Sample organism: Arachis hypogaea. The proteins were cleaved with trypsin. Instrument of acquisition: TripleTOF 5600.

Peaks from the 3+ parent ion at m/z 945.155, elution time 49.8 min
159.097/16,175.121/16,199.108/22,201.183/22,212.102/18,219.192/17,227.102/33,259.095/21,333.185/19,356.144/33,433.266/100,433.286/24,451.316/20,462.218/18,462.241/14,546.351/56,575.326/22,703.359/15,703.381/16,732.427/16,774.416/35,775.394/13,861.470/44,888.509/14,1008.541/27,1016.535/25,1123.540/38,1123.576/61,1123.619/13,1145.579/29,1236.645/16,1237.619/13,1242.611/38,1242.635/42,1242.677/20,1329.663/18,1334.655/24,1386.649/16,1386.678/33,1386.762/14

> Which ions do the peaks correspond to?
| m/z | ion |
|---|---|
| 175.121 | y1 |
| 333.185 | y3 |
| 575.326 | y5 |
| 703.381 | y6 |
| 774.416 | y7 |
| 1016.535 | y9 |
| 1145.579 | y10 |
| 1242.635 | y11 |
| 1329.663 | y12 |
| 1386.678 | y13 |
| 433.266 | b1 |
| 546.351 | b2 |
| 732.427 | b3 |
| 861.470 | b4 |
| 1008.541 | b5 |
| 1123.576 | b6 |
| 1334.655 | b8 |
| 199.108 | internal PE-CO |
| 212.102 | internal PN |
| 227.102 | internal PE |
| 356.144 | internal PEE |

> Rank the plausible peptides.
[+304.2054]-QIWEFDPNLGSPEELAQIEASR
Estimated confidence: confident, 99%

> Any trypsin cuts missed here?
Count: 0.

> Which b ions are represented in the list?
b1, b2, b3, b4, b5, b6 and b8.

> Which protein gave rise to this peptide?
Terpene cyclase/mutase family member (Ahy_A10g049875, A0A445B827), residues 24 to 45.

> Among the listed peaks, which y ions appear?
y1, y3, y5, y6, y7, y9, y10, y11, y12 and y13.